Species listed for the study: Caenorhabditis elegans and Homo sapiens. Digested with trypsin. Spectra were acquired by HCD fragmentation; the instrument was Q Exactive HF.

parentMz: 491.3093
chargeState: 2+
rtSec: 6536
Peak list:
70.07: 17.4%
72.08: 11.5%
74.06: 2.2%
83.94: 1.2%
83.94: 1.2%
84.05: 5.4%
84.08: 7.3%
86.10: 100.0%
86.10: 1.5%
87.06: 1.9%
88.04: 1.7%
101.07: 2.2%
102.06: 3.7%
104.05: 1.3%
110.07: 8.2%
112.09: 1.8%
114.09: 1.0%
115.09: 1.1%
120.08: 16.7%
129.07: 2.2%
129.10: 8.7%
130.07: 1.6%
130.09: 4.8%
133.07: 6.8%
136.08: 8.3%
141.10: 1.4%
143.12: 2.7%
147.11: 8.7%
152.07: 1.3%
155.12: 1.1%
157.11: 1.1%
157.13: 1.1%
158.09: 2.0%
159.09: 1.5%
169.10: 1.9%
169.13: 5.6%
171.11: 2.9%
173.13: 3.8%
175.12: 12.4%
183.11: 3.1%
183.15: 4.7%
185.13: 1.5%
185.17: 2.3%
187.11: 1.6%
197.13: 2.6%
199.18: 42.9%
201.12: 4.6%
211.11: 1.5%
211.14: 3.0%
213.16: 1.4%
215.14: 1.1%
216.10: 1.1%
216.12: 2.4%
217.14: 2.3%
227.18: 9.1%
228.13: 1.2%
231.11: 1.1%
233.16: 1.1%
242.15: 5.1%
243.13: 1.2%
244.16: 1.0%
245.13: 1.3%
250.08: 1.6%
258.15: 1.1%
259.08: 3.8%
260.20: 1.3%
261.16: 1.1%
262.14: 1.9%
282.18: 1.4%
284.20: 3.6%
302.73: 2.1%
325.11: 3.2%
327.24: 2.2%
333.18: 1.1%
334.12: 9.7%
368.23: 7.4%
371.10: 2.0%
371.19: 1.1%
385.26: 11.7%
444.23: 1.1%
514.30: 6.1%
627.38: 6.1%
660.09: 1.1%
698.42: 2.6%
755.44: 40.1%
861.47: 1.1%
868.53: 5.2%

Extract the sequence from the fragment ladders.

For the precursor at m/z 491.3093 in charge state 2+, the neutral mass is 980.604 Da.

y series, reading in from the C-terminus, initial value water plus a proton (19.018):
y1 175.12: +156.10 = R
y3 385.26: +210.14 = possibly L/I + P
y4 514.30: +129.04 = E
y5 627.38: +113.08 = L/I
y6 698.42: +71.04 = A
y7 755.44: +57.02 = G
y8 868.53: +113.09 = L/I
What remains between the final y ion and the whole peptide (MH+)? 113.08 = L/I

Series: b; read from: N-terminus; start: a proton (1.007):
b2 227.18: +226.17 = maybe L/I + L/I
b3 284.20: +57.02 = G

The steps fix LLGALE{210.14}R, where a mass stands for residues that they leave open. Any L could be I.

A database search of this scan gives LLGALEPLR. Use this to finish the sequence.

PL weighs 210.137, for the gap of 210.14.
The whole peptide comes to 980.602 Da, against 980.604 measured.

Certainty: 0.99
Peak identities: 86.10 imm(L/I); 199.18 a2; 755.44 y7; 70.07 imm(P); 175.12 y1; 385.26 y3; 227.18 b2; 368.23 y3-NH3; 514.30 y4; 627.38 y5; 84.05 imm(E-H2O); 868.53 y8; 242.15 int(LGA); 183.15 int(PL-CO); 102.06 imm(E); 284.20 b3; 211.14 int(PL); 171.11 int(LG); 143.12 int(LG-CO); 698.42 y6; 129.07 int(GA); 101.07 int(GA-CO); 158.09 y1-NH3; 112.09 imm(R-NH3); 185.13 int(AL); 243.13 int(LE); 215.14 int(LE-CO); 371.19 int(GALE); 157.13 int(AL-CO); 157.11 y1-H2O